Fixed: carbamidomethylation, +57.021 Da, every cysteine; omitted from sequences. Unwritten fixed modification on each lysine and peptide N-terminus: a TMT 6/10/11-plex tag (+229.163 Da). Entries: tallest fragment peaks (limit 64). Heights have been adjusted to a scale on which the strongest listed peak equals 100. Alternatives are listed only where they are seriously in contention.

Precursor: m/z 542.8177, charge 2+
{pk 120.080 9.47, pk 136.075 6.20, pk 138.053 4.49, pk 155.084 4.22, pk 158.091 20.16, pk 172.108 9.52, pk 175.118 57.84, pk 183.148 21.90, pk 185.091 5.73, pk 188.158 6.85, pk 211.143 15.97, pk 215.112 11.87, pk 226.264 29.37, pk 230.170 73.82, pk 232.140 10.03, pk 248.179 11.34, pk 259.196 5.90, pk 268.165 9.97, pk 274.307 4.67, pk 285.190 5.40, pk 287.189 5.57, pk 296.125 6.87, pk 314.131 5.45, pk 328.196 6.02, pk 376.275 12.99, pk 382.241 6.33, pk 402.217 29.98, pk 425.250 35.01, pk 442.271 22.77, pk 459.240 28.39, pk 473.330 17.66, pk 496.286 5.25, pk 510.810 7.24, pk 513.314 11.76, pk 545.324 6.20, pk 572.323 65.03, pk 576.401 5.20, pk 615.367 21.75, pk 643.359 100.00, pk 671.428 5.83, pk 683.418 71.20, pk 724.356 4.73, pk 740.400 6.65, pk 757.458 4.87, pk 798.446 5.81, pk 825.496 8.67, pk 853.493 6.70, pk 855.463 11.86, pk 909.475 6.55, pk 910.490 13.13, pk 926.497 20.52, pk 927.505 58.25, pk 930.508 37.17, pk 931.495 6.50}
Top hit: GDGLAPLGR [firm]
Calculated monoisotopic mass: 1083.6239 Da
Mass error: -2.9 ppm
Share of listed intensity explained: 66%
Bond coverage: 8 of 8
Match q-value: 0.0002
Protein match: Cathepsin Z (CTSZ, Q9UBR2)
Protein positions: 39-47
Neutral mass: 1083.621 Da
Identified fragments: y1-NH3 (158.09), y1 (175.12), internal-PL-CO (183.15), internal-PL (211.14), y2-NH3 (215.11), intact tag (230.17), y2 (232.14), a1 (259.20), internal-PLG (268.17), b1 (287.19), y3-NH3 (328.20), b2 (402.22), y4-NH3 (425.25), y4 (442.27), b3 (459.24), y5-NH3 (496.29), y5 (513.31), b4 (572.32), a5 (615.37), b5 (643.36), y7 (683.42), b6 (740.40), y8 (798.45), a7 (825.50), b7 (853.49)

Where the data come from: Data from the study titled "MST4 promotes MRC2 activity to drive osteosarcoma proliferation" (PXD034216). Species of origin: Homo sapiens. Conditions of this sample: strain: SaOS-2; material: osteosarcoma cells; tmt mix: MST4 overexpression and empty vector control, three replicates each. Proteolysis was carried out with trypsin. The instrument in this experiment was Orbitrap Fusion; ions were fragmented by HCD.